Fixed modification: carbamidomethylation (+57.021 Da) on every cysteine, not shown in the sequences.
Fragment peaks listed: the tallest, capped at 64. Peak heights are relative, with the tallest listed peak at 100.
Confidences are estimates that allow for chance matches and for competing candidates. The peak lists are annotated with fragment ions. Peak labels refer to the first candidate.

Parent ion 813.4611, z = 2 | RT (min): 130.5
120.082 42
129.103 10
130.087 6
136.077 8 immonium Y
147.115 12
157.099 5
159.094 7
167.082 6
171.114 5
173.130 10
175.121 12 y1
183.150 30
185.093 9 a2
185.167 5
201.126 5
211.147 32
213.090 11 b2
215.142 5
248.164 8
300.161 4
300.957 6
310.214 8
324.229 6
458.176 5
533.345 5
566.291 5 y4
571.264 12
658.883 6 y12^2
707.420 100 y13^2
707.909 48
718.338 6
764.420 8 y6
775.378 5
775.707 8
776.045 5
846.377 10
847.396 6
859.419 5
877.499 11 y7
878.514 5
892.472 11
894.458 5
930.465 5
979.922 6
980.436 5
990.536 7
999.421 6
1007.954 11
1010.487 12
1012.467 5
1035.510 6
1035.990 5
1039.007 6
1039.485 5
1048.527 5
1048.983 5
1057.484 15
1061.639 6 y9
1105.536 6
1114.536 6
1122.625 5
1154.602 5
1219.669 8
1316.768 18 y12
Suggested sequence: PDPPSAAILVVYLDR (confidence 0.99)
PTMs: none | Elemental formula: C75H120N18O22 | Theoretical neutral mass: 1624.8825 Da | Error: +15.5 ppm | Bonds covered: 7 of 14 | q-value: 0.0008 | Protein: Extended synaptotagmin-1 (ESYT1, Q9BSJ8) | Taxon: Homo sapiens

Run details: Species: Homo sapiens. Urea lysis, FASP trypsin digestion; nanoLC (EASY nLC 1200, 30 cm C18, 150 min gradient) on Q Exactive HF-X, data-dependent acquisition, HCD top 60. Experimental condition: strain: HK-2; material: cells; treatment: sodium oxalate. Protease used: trypsin. Peptides were fragmented with HCD.